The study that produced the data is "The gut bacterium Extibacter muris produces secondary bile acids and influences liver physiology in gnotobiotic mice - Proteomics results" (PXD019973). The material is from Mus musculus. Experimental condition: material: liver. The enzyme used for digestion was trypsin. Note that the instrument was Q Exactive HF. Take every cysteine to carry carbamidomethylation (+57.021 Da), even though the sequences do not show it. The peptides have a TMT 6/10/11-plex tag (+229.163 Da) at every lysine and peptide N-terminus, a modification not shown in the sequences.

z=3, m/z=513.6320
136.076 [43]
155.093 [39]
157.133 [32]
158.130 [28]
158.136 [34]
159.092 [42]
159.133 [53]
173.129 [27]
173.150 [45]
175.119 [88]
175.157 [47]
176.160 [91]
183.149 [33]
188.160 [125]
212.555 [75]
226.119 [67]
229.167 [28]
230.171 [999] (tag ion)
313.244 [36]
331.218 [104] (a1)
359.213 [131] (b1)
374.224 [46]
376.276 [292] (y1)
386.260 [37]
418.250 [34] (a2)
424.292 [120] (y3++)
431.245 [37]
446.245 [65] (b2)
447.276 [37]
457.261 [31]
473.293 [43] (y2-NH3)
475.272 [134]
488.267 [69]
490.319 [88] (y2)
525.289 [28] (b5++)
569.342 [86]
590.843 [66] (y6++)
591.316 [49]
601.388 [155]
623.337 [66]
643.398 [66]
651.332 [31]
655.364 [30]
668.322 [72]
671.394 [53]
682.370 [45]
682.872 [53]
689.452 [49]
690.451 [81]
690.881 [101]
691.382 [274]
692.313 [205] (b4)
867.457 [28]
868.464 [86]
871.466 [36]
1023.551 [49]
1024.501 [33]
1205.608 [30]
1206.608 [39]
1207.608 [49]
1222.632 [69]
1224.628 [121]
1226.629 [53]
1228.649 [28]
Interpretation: ESMDKNK
Probability correct: 98%
Monoisotopic mass: 1537.8743 Da
Error: -0.1 ppm
Share of listed intensity explained: 41%
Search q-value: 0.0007
Organism: Mus musculus
Residues whose order the peaks leave open: M3-D4